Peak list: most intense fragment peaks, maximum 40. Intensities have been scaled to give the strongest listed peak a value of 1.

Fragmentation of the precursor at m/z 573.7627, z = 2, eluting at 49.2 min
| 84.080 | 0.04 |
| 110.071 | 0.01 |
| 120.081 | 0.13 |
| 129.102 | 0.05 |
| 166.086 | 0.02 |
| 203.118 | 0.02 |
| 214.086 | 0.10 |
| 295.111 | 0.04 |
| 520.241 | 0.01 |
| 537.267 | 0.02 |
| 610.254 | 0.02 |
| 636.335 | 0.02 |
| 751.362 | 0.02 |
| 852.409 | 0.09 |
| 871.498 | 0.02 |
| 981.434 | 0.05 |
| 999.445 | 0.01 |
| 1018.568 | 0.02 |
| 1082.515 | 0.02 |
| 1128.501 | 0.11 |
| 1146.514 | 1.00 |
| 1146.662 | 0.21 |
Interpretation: FM(ox)TDVKENF, 99%
Elemental formula: C51H75N11O17S
Calculated mass: 1145.5063 Da
Intensity explained: 72%
Cleavages seen: 6 of 8
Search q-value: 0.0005
Protein match: Zinc finger protein 292 (ZNF292, O60281)
Residues: 1698-1706
Precursor neutral mass: 1145.511 Da
Stretches of unproven order: K6-N8
Ion assignments: parent = 1146.51; F immonium = 120.08; y7 = 852.41; b8 = 981.43; b2 = 295.11; K-NH3 immonium = 84.08; y4 = 537.27; y5 = 636.34; y6 = 751.36; y1 = 166.09; b5 = 610.25; y8 = 999.45; y4-NH3 = 520.24

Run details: Species of origin: Homo sapiens. Protease treatment was omitted before the peptides were measured. The experiment used Orbitrap Fusion as its mass spectrometer.